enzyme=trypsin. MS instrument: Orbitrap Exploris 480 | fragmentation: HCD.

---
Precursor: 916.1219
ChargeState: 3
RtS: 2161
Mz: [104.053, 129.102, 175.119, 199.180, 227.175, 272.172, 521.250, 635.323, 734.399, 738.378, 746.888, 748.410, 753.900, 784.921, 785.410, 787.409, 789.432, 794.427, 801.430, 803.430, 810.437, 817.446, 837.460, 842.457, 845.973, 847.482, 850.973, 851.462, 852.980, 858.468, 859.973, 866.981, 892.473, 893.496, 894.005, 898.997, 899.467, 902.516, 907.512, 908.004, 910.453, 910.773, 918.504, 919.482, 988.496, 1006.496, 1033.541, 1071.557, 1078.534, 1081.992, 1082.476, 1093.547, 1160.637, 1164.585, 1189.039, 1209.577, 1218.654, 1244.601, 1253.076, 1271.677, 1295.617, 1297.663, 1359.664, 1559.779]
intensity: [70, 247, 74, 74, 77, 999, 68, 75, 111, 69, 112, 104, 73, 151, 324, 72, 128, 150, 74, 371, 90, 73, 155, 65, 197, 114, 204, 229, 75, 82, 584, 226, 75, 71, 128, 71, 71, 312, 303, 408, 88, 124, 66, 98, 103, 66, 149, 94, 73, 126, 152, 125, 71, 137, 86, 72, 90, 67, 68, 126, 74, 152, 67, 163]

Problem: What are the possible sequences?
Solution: KIQTLSYDEMLEMASNGSKVMQSR [high, 90%]

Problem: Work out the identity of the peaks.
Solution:
- 175.119: y1
- 521.250: y4
- 748.410: y6
- 892.473: y8
- 1006.496: y9
- 1093.547: y10
- 1164.585: y11
- 1295.617: y12
- 1081.992: y19^2+
- 1189.039: y21^2+
- 1253.076: y22^2+
- 1078.534: b9
- 1209.577: b10
- 988.496: y9-18
- 817.446: b7-17
- 910.453: parent-17^3+
- 104.053: imm. M
Apparently also in the isolation window: FDPTVTVSFHLTVDPR [z=2] - y2 272.172, y7 837.460, y9 1071.557, y11 1271.677, b14 1559.779